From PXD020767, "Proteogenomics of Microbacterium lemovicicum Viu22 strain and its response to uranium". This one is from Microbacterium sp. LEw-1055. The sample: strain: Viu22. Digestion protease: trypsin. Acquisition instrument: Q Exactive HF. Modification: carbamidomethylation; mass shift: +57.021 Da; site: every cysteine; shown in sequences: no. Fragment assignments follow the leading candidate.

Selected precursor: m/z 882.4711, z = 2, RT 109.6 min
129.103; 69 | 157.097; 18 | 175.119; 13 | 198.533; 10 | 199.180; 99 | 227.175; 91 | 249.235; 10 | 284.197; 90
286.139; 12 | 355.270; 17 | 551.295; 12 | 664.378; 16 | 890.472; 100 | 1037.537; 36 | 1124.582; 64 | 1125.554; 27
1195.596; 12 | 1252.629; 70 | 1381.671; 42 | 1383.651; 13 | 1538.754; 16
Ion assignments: 890.47 (y_8), 199.18 (a_2), 227.18 (b_2), 284.20 (b_3), 1252.63 (y_12), 129.10 (internal GV-28), 1124.58 (y_10), 1381.67 (y_13), 1037.54 (y_9), 157.10 (internal GV), 664.38 (y_6), 175.12 (y_1), 1195.60 (y_11), 286.14 (internal GVE), 551.30 (y_5)
Peptide call: LLGVEGASFPELFAASR
Estimated confidence: very strong, 99%
Mods: none | Molecular formula: C81H126N20O24 | Theoretical neutral mass: 1762.9254 Da | Matched intensity: 89% | Cleavages seen: 11 of 16 | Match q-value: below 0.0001 | Order taken from the database: P10-E11, F13-S16